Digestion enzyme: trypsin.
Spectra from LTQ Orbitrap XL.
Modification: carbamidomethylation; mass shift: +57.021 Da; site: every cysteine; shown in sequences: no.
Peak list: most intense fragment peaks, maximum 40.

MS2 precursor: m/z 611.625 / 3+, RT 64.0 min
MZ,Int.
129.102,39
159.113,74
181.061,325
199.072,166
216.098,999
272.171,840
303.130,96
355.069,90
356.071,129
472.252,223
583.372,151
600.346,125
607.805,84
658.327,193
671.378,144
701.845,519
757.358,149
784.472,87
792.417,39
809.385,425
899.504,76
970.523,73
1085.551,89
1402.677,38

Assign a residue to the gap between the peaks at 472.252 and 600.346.
Peak-to-peak difference 128.094; matches lysine (K), residue mass 128.095.

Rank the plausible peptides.
SQSQSTEDADLAKAEPR (0.99)

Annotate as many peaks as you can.
mz,ion
199.07,b2-NH3
216.10,b2
272.17,y2
303.13,b3
472.25,y4
600.35,y5
607.81,y11++
658.33,y12++
671.38,y6
701.85,y13++
757.36,y14-NH3++
784.47,y7
809.39,y15++
899.50,y8
970.52,y9
1085.55,y10
1402.68,y13

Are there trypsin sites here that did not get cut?
1, after K13.